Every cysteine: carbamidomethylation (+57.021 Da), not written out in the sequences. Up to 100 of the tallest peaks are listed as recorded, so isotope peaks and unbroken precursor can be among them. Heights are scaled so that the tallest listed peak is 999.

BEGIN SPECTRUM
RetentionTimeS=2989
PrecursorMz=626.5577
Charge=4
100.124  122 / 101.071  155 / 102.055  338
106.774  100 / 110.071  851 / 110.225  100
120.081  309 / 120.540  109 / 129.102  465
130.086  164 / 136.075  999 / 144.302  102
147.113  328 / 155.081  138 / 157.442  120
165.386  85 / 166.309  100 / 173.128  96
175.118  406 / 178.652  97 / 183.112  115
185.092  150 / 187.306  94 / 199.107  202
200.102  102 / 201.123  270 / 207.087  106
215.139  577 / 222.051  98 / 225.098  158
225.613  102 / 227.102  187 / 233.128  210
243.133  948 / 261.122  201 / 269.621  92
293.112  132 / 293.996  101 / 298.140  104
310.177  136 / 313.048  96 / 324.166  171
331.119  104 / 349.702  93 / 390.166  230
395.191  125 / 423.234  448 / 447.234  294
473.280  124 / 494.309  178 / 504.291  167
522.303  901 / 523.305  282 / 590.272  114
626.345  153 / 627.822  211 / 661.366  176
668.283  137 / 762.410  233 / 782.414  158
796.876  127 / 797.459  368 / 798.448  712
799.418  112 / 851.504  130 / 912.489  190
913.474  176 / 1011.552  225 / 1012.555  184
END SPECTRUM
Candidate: HSVVVPYEPPEAGSEYTTIHYK [very high, 99%]
Modified residues: none; Error: -2.0 ppm; Share of listed intensity explained: 45%; Bonds covered: 11 of 21; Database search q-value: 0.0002; Measured neutral mass: 2502.202 Da
Fragment annotation:
136.075: imm(Y)
522.303: b5
110.071: imm(H)
129.102: y1-H2O
423.234: b4
102.055: imm(E)
147.113: y1
447.234: y3
523.305: b5 13C
762.410: y6
390.166: internal PYE
494.309: a5
661.366: y5
324.166: b3
504.291: b5-H2O
130.086: y1-NH3
782.414: b7
225.098: b2
310.177: y2
796.876: y14++
395.191: internal PPEA
207.087: b2-H2O
298.140: internal PEA

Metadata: Sample species: Mus musculus. The sample: strain: Fh1-/- clone 1 cell line; material: cells; genotype: Fh1 knockout; time: 48 hours culture; extract: RIME immunoprecipitation, on-bead tryptic digest. Enzymatic digestion was performed using trypsin. Fragment spectra were generated by HCD and measured on Q Exactive HF.